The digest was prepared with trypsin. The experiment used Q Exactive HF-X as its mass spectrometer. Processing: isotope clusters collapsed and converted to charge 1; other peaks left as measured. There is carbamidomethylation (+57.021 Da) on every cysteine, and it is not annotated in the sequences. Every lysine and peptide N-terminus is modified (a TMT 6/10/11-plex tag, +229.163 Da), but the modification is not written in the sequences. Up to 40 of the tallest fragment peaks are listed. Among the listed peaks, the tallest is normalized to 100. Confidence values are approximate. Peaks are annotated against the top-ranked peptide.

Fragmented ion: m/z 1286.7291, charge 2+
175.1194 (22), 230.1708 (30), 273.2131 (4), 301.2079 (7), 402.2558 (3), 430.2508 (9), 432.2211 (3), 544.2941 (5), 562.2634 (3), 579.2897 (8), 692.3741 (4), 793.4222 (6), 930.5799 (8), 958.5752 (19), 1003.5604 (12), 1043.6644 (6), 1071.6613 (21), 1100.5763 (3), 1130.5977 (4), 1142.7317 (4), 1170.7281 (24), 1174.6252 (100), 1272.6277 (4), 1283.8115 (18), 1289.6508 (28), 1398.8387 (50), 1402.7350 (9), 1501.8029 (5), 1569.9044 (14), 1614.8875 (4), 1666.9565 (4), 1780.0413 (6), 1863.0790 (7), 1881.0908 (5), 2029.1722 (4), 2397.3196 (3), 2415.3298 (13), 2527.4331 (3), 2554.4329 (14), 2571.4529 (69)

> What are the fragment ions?
ion	m/z
y1	175.1194
y3	432.2211
y4	579.2897
y5	692.3741
y6	793.4222
y8	1003.5604
y10	1174.6252
y11	1289.6508
y12	1402.7350
y13	1501.8029
y14	1614.8875
y16	2029.1722
b1	301.2079
b2	430.2508
b3	544.2941
b5	958.5752
b6	1071.6613
b7	1170.7281
b8	1283.8115
b9	1398.8387
b11	1569.9044
b12	1666.9565
b13	1780.0413
b14	1881.0908
y4-NH3	562.2634
y9-NH3	1100.5763
y11-NH3	1272.6277
b14-H2O	1863.0790
a1	273.2131
a2	402.2558
a5	930.5799
a6	1043.6644
a7	1142.7317
cleaved tag	230.1708

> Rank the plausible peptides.
AENGKLVIN(+0.98)GNPITIFQER
Match confidence: confident, 99%